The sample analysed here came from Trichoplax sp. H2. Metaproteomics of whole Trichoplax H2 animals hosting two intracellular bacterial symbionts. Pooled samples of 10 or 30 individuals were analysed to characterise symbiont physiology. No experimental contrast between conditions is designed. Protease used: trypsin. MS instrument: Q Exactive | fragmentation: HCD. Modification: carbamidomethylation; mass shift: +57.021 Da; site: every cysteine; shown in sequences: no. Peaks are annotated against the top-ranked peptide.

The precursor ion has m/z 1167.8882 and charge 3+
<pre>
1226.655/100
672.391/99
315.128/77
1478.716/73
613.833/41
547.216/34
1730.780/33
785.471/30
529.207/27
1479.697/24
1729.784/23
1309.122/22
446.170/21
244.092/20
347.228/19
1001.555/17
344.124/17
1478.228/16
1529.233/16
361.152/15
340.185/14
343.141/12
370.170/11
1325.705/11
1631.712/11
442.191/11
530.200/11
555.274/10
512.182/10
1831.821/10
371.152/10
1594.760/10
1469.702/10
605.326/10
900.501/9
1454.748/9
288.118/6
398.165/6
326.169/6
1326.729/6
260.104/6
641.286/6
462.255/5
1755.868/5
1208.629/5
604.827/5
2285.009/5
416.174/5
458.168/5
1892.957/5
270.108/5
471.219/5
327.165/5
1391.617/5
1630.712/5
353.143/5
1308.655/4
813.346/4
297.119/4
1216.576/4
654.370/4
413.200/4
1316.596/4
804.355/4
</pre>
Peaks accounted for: 1226.655 (y11) | 672.391 (y6) | 315.128 (b3) | 613.833 (y11++) | 547.216 (b5) | 1730.780 (b14-H2O isotope) | 785.471 (y7) | 529.207 (b5-H2O) | 1729.784 (b14-H2O) | 446.170 (b4) | 244.092 (DQ internal) | 347.228 (y3) | 1001.555 (y9) | 1478.228 (y25++) | 361.152 (QMT internal) | 340.185 (PEI internal) | 343.141 (QMT-H2O internal) | 1325.705 (y12) | 442.191 (PQTD internal) | 530.200 (b5-NH3) | 555.274 (PQTDI internal) | 1469.702 (y25-NH3++) | 605.326 (y11-NH3++) | 900.501 (y8) | 1454.748 (y13) | 326.169 (EVP internal) | 260.104 (QM internal) | 462.255 (y4) | 1208.629 (y11-H2O) | 604.827 (y11-H2O++) | 327.165 (PQT internal) | 297.119 (b3-H2O) | 654.370 (y6-H2O) | 413.200 (PLDS internal) | 804.355 (PEIWDY internal)
First choice: ADQMTPEIWDYIFHDNAEVPQTDIPLDSLK
Confidence: fairly confident
Mods: none
Elemental formula: C157H233N37O52S
Calculated mass: 3500.6446 Da
Error: -0.5 ppm
Explained intensity: 71%
Cleavages seen: 12 of 29
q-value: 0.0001
From protein: leucine--tRNA ligase (TRIADDRAFT_61696, B3SBQ2)
Location: 617-646
Order not shown by the fragments: A1-Q3, P6-A17, P20-Q21, P25-L26, S28-K30